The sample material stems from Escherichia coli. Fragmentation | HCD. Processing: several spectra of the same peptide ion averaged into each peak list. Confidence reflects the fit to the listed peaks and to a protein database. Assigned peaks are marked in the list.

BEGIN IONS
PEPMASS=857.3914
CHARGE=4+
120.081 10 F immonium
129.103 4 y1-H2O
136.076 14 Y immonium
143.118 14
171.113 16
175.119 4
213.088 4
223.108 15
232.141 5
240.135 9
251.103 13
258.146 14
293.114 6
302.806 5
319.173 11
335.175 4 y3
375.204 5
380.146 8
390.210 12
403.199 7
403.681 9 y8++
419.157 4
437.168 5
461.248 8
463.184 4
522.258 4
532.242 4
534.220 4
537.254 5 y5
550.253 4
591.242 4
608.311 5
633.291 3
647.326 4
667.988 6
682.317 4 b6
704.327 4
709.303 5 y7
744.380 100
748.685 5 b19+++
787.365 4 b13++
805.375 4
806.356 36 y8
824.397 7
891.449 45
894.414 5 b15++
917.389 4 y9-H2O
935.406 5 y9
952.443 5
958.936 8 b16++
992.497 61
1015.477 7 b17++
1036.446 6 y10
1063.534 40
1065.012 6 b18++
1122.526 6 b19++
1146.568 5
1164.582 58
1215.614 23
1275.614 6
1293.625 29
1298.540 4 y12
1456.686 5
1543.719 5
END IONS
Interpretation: SPERPDFC[Carbamidomethyl]VGHYKVDEIVDFTEPGDAMGMK (confidence 90%)
Chemical formula: C149H224N38O49S3; Monoisotopic mass: 3425.5366 Da; Matched intensity: 20%; Stretches of unproven order: S1-D6, F7-K13, V14-D15, G24-D25, A26-M27, G28-K30